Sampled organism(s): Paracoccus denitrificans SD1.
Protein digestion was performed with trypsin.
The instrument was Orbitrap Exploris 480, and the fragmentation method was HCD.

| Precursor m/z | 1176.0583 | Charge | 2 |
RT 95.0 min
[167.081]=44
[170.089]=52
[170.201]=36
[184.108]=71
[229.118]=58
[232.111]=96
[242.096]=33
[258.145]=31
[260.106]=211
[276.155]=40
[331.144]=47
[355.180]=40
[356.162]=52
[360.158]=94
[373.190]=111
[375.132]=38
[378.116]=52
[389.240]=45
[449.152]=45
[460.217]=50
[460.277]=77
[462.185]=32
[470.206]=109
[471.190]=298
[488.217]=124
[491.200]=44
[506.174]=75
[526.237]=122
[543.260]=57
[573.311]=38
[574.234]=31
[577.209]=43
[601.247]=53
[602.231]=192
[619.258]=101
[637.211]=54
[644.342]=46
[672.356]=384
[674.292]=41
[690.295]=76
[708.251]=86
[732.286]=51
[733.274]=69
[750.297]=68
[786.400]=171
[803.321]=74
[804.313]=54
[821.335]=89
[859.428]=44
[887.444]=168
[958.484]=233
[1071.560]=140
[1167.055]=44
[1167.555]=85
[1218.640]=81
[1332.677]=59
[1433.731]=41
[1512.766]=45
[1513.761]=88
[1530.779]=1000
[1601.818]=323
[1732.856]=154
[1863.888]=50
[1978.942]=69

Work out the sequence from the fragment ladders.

The precursor m/z of 1176.0583 at charge 2+ translates to a neutral mass of 2350.102 Da.

The y series goes from the C-terminus, and its starting value is water plus a proton (19.018):
y2 276.155: +257.137 = maybe E + K, or R + T; order not shown
y3 389.240: +113.085 = L/I
y4 460.277: +71.037 = A
y6 672.356: +212.079 = maybe D + P; order not shown
y7 786.400: +114.044 = N
y8 887.444: +101.044 = T
y9 958.484: +71.040 = A
y10 1071.560: +113.076 = L/I
y11 1218.640: +147.080 = F
y12 1332.677: +114.037 = N
y13 1433.731: +101.054 = T
y14 1530.779: +97.048 = P
y15 1601.818: +71.039 = A
y16 1732.856: +131.038 = M
y17 1863.888: +131.032 = M
Gap from the last y ion to MH+: 487.22 = unidentified residues

Reading the b ions from the N-terminus, with a proton (1.007) as the start:
b2 260.106: +259.099 = maybe C + R, or M + Q; order not shown
b3 373.190: +113.084 = L/I
b4 488.217: +115.027 = D
b5 619.258: +131.041 = M
b6 750.297: +131.039 = M
b7 821.335: +71.038 = A

That gives <gap 259.099>LDMMAPTNFLATN<gap 212.079>AL<gap 257.137>; these steps do not settle the rest. L is written for L/I.

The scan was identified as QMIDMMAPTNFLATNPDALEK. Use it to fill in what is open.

259.099 Da is QM, whose residues add up to 259.099.
212.079 Da is PD, whose residues add up to 212.080.
257.137 Da is EK, whose residues add up to 257.138.
Calculated mass 2350.101 Da; observed 2350.102 Da.

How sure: confident, 99%
Annotation:
m/z 229.118: int ID
m/z 232.111: a2
m/z 242.096: b2-H2O
m/z 258.145: y2-H2O
m/z 260.106: b2
m/z 276.155: y2
m/z 355.180: b3-H2O
m/z 356.162: b3-NH3
m/z 360.158: int MID
m/z 373.190: b3
m/z 378.116: int DMM
m/z 389.240: y3
m/z 449.152: int DMMA
m/z 460.217: int PTNF
m/z 460.277: y4
m/z 470.206: b4-H2O
m/z 471.190: b4-NH3
m/z 488.217: b4
m/z 491.200: int MIDM
m/z 601.247: b5-H2O
m/z 602.231: b5-NH3
m/z 619.258: b5
m/z 644.342: int PTNFLA
m/z 672.356: y6
m/z 732.286: b6-H2O
m/z 733.274: b6-NH3
m/z 750.297: b6
m/z 786.400: y7
m/z 803.321: b7-H2O
m/z 804.313: b7-NH3
m/z 821.335: b7
m/z 887.444: y8
m/z 958.484: y9
m/z 1071.560: y10
m/z 1167.055: prec-H2O^2
m/z 1167.555: prec-H2O^2 13C
m/z 1218.640: y11
m/z 1332.677: y12
m/z 1433.731: y13
m/z 1512.766: y14-H2O
m/z 1513.761: y14-NH3
m/z 1530.779: y14
m/z 1601.818: y15
m/z 1732.856: y16
m/z 1863.888: y17